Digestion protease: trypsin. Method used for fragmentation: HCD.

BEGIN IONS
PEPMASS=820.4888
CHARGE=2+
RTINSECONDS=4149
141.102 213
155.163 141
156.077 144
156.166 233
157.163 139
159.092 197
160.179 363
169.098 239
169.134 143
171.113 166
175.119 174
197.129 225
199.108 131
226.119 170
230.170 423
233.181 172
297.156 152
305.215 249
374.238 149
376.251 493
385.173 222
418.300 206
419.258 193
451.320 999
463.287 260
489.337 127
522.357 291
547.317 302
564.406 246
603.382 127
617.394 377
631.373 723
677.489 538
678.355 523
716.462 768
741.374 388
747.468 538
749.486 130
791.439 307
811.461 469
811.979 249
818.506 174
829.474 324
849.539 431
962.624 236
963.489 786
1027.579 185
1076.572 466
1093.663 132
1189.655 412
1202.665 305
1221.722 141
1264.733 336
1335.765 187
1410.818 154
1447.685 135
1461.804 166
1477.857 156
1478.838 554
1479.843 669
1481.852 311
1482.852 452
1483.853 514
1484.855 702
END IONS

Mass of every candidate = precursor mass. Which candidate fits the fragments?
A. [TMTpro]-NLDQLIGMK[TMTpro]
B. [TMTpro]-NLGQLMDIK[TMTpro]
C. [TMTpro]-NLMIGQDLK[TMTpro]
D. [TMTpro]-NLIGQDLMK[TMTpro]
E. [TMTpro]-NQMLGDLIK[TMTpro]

E. The b and y ion matches total 4 for A, 6 for B, 6 for C, 4 for D and 14 for E.

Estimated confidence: 0.99
Fragment assignments: 305.215 (cleaved tag), 419.258 (b1), 451.320 (y1), 547.317 (b2), 564.406 (y2), 677.489 (y3), 678.355 (b3), 791.439 (b4), 811.979 (precursor-NH3++), 849.539 (y5), 962.624 (y6), 963.489 (b6), 1076.572 (b7), 1093.663 (y7), 1189.655 (b8), 1221.722 (y8)